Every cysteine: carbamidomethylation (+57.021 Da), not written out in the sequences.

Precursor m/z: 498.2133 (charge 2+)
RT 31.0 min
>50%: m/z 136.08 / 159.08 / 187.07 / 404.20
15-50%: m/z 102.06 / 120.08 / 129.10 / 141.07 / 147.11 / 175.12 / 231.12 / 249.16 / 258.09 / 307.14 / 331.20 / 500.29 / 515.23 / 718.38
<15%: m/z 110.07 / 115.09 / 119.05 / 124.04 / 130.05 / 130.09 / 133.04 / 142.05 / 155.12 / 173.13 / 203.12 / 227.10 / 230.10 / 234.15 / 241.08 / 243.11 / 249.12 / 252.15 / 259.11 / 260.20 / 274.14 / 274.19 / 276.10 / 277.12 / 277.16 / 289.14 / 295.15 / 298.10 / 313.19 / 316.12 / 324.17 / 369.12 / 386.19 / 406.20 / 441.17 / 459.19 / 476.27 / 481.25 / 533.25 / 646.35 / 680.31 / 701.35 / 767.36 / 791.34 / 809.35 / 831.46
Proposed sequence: GEEFEPCK (confidence 99%)
Elemental formula: C42H62N10O16S
Error: +5.5 ppm
Protein: Cytochrome c oxidase subunit (CAALFM_C604250WA, A0A1D8PQD5)
Protein positions: 43-50
Protein's organism: Candida albicans
Measured neutral mass: 994.412 Da
Labelled peaks:
m/z 404.20: y3
m/z 159.08: a2
m/z 187.07: b2
m/z 102.06: imm E
m/z 307.14: y2
m/z 120.08: imm F
m/z 147.11: y1
m/z 515.23: y4-H2O
m/z 129.10: y1-H2O
m/z 130.09: y1-NH3
m/z 809.35: y6
m/z 680.31: y5
m/z 533.25: y4
m/z 316.12: b3
m/z 791.34: y6-H2O
m/z 133.04: imm C(cam)
m/z 289.14: y2-H2O
m/z 386.19: y3-H2O
m/z 298.10: b3-H2O

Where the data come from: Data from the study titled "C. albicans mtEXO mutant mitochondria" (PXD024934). The specimen is from Candida albicans. The digesting enzyme was trypsin. Mass spectrometer: LTQ Orbitrap Elite. Fragmentation method: HCD.